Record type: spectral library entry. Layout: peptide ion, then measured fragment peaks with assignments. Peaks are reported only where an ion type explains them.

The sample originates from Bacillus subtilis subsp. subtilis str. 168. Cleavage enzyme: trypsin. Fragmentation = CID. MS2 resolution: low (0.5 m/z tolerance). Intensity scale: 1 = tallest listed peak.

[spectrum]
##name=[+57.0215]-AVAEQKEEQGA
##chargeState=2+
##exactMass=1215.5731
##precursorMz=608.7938
|n|mz|norm. int.|Ion|
|-----|-----|-----|-----|
|1|200.1|0.20|a2|
|2|228.2|0.20|b2|
|3|257.1|0.07|y3-H2O|
|4|275.2|0.06|y3|
|5|299.2|0.15|b3|
|6|387.2|0.03|y4-NH3|
|7|404.3|0.03|y4|
|8|428.2|0.15|b4|
|9|429.2|0.01|b4 iso1|
|10|495.4|0.04|y9 2+|
|11|515.3|0.09|y5-H2O|
|12|533.2|0.09|y5|
|13|535.8|0.67|b9 2+ or y10-H2O 2+|
|14|564.3|0.25|b10 2+|
|15|599.8|0.38|prec-H2O 2+|
|16|643.4|0.04|y6-H2O|
|17|661.4|0.17|y6|
|18|684.5|0.07|b6|
|19|771.4|0.06|y7-H2O|
|20|772.4|0.11|y7-NH3|
|21|789.5|0.17|y7|
|22|813.5|0.17|b7|
|23|814.4|0.02|b7 iso1|
|24|900.5|0.08|y8-H2O|
|25|918.5|0.27|y8|
|26|919.5|0.02|y8 iso1|
|27|942.5|0.35|b8|
|28|971.4|0.10|y9-H2O|
|29|972.5|0.11|y9-NH3|
|30|989.5|1.00|y9|
|31|990.5|0.03|y9 iso1|
|32|1070.7|0.09|b9|
|33|1088.5|0.02|y10|
Match confidence: highly likely, 85%

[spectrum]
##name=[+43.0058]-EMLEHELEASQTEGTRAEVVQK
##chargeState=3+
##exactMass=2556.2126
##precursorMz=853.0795
|n|mz|norm. int.|Ion|
|-----|-----|-----|-----|
|1|304.1|0.07|b2|
|2|374.2|0.08|y3|
|3|473.3|0.07|y4|
|4|717.1|0.20|y13 2+|
|5|752.9|0.13|y14 2+|
|6|796.0|0.91|y21 3+|
|7|812.5|0.22|b6 or y7-NH3|
|8|817.1|0.18|y15 2+|
|9|873.6|0.58|y16 2+|
|10|925.5|0.10|b7|
|11|938.3|0.42|y17 2+|
|12|1006.8|1.00|y18 2+|
|13|1043.2|0.33|b18 2+|
|14|1071.3|0.67|y19 2+|
|15|1092.8|0.34|b19 2+|
|16|1125.6|0.09|b9|
|17|1127.8|0.14|y20 2+|
|18|1142.5|0.45|b20 2+|
|19|1193.4|0.13|y21 2+|
|20|1206.3|0.44|b21 2+|
|21|1217.7|0.11|y11|
Match confidence: highly likely, 85%

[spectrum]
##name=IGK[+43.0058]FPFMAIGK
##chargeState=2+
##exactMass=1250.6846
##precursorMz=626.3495
|n|mz|norm. int.|Ion|
|-----|-----|-----|-----|
|1|317.2|0.04|y3|
|2|325.2|0.12|b3-NH3|
|3|342.1|0.23|b3|
|4|388.3|0.06|y4|
|5|461.2|0.17|a4|
|6|489.4|0.10|b4|
|7|541.4|0.21|y9 2+|
|8|617.4|0.20|prec-H2O 2+|
|9|716.5|0.04|b6-NH3|
|10|763.4|1.00|y7|
|11|764.5|0.09|y7 iso1|
|12|847.5|0.05|b7-NH3|
|13|910.5|0.70|y8|
|14|911.5|0.05|y8 iso1|
|15|1048.7|0.09|b9|
|16|1138.7|0.05|y10|
Match confidence: highly likely, 90%